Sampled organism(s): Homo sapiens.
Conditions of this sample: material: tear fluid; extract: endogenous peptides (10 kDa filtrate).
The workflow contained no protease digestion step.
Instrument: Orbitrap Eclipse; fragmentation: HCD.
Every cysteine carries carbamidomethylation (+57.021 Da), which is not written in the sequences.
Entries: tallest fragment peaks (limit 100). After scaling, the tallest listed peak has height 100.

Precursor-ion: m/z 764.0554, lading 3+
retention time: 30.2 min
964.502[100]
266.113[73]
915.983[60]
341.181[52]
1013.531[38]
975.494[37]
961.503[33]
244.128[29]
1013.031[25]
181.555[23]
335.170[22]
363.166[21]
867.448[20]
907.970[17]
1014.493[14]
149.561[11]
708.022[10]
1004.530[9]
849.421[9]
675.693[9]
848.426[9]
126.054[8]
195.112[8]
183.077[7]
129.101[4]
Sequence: [-17.0265]-QGPPPPPQGGRPHRPPQGQPPQ
Estimated confidence: good
Not ruled out: n/a
Formula: C101H152N34O28 | Monoisotopic mass: 2289.1515 Da | Precursor error: -3.1 ppm | Share of listed intensity explained: 79% | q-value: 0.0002 | Measured neutral mass: 2289.144 Da | Residues whose order the peaks leave open: Q1-P3, P7-H13, P15-Q19, P21-Q22
Labelled peaks:
m/z 244.128: y2
m/z 341.181: y3
m/z 848.426: y8
m/z 1004.530: y9
m/z 867.448: y16++
m/z 915.983: y17++
m/z 964.502: y18++
m/z 1013.031: y19++
m/z 675.693: y19+++
m/z 266.113: b3
m/z 363.166: b4
m/z 975.494: b19++
m/z 335.170: a4
m/z 195.112: internal PP
m/z 1013.531: y19++ M+1